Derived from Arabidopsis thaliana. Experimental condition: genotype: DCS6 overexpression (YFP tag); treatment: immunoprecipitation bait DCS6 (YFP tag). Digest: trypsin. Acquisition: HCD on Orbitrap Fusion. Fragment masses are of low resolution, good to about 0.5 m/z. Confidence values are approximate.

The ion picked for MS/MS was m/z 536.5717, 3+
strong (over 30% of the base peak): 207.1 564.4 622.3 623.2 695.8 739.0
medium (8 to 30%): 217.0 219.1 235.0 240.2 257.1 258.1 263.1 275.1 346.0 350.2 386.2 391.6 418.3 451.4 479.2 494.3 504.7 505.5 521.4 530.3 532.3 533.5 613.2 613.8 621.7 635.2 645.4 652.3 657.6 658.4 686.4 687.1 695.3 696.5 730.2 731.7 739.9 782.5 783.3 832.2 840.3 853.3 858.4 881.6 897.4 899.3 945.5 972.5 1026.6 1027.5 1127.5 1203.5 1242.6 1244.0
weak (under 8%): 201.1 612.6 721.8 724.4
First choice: MSFDTEDHLGAEQK
Assignment confidence: 99%
Chemical formula: C67H102N18O26S | Precursor error: -0.0 ppm | Bond coverage: 10 of 13 | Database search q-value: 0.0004 | Neutral mass: 1606.693 Da | Termini: one end was not made by the enzyme
Ion assignments:
* 275.1 = y2
* 532.3 = y5
* 645.4 = y6
* 782.5 = y7
* 391.6 = y7^2
* 897.4 = y8
* 1026.6 = y9
* 1127.5 = y10
* 564.4 = y10^2
* 1242.6 = y11
* 621.7 = y11^2
* 695.8 = y12^2
* 739.0 = y13^2
* 219.1 = b2
* 386.2 = y3-H2O
* 612.6 = y11-H2O^2
* 201.1 = b2-H2O
* 783.3 = y7 M+1
* 1027.5 = y9 M+1